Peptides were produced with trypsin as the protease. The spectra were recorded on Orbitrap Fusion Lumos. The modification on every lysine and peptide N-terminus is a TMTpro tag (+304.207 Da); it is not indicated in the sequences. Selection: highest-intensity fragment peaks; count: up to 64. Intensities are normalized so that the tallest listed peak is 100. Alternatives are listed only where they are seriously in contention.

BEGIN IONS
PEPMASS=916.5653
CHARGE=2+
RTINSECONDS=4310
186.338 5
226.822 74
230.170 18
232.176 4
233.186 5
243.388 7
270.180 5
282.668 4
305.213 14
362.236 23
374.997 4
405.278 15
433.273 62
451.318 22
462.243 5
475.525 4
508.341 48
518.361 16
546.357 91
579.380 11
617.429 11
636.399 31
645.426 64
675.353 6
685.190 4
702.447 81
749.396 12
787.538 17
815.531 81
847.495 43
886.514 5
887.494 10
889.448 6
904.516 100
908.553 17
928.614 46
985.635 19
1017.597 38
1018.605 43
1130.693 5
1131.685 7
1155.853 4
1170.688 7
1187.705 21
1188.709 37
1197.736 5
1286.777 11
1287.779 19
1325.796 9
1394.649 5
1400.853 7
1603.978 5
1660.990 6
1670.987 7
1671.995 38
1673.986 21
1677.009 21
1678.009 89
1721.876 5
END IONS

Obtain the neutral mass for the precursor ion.
It comes to 1831.116 Da, via (m/z − 1.00728) × 2.

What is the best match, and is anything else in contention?
GAIVGIIGPNGAGK (0.99)

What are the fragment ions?
270.180 → IVG internal
305.213 → whole tag
362.236 → b1
405.278 → a2
433.273 → b2
451.318 → y1
508.341 → y2
518.361 → a3
546.357 → b3
579.380 → y3
617.429 → a4
636.399 → y4
645.426 → b4
702.447 → b5
787.538 → a6
815.531 → b6
847.495 → y6
887.494 → y7-NH3
904.516 → y7
928.614 → b7
985.635 → b8
1017.597 → y8
1018.605 → y8 iso1
1130.693 → y9
1170.688 → y10-NH3
1187.705 → y10
1286.777 → y11

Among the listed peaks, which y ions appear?
y1, y2, y3, y4, y6, y7, y8, y9, y10 and y11.

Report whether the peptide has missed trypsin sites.
No.

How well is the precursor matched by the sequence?
A theoretical m/z of 916.5661 puts the error at -0.9 ppm.

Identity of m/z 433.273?
The ion observed at m/z 433.273 is b2. It represents the first 2 residues (GA), charge 1+.